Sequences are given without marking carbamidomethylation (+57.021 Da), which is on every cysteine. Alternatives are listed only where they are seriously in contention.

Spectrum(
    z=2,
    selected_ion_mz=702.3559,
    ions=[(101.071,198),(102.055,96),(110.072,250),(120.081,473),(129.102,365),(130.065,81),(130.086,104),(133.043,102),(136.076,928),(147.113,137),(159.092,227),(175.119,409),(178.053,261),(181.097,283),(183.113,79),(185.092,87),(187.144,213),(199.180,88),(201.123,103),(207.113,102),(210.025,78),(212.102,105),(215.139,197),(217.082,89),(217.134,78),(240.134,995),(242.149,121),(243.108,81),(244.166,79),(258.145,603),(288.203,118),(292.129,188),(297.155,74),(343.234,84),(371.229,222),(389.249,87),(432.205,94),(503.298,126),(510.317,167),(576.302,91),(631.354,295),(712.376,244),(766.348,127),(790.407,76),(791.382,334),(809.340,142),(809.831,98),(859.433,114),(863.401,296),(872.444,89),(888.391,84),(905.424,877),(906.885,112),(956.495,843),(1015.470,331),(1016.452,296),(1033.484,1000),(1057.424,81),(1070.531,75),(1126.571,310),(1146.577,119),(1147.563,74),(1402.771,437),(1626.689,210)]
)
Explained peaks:
1033.484 → y9+
240.134 → b2-H2O+
905.424 → y8+
258.145 → b2+
175.119 → y1+
791.382 → y7+
1015.470 → b9+
1016.452 → y9-NH3+
631.354 → y6+
371.229 → b3+
187.144 → int TI-CO
101.071 → imm(Q)
215.139 → int TI
503.298 → y4+
242.149 → int IQ
1146.577 → y10+
288.203 → y2+
133.043 → imm(C(cam))
389.249 → y3+
343.234 → a3+
888.391 → y8-NH3+
243.108 → int QN
Likeliest peptide: [Carbamyl]-TLIQNCGANTIR (prob. 85%); or anything else (prob. 15%)
Calculated mass: 1402.6987 Da; Error: -1.0 ppm; Intensity explained: 46%; Bonds covered: 9 of 11; Observed mass: 1402.697 Da

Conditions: Sample: Nematostella vectensis. Enzymatic digestion was performed using trypsin. The mass spectrometer used for acquisition was Q Exactive. Note that fragments of known charge are reported as if singly charged.